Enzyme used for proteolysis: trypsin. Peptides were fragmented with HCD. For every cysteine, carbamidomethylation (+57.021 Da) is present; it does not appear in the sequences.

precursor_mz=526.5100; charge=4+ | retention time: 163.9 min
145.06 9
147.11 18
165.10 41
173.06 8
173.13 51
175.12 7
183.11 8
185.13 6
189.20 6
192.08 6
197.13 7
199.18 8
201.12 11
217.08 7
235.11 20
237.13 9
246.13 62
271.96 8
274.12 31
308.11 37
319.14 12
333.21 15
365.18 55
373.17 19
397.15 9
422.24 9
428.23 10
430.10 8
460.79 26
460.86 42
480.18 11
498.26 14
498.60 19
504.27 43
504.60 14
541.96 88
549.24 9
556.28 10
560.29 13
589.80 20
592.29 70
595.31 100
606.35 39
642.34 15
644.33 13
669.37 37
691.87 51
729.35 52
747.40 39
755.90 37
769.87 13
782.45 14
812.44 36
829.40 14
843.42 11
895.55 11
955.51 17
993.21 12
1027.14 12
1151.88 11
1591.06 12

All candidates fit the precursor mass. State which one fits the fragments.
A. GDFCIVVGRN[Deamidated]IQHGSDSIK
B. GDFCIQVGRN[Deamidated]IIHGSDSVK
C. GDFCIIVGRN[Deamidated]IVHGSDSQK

Best fit: B

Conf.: very strong
Identified fragments: a2 = 145.06; y1 = 147.11; b2 = 173.06; internal CI-CO = 246.13; internal CI = 274.12; internal FC = 308.11; y3 = 333.21; y7++ = 365.18; y14+++ = 504.27; y15+++ = 541.96; y6 = 592.29; y16+++ = 595.31; y12++ = 642.34; y17+++ = 644.33; y13++ = 691.87; y7 = 729.35; y14-NH3++ = 747.40; y14++ = 755.90; y15++ = 812.44; y9 = 955.51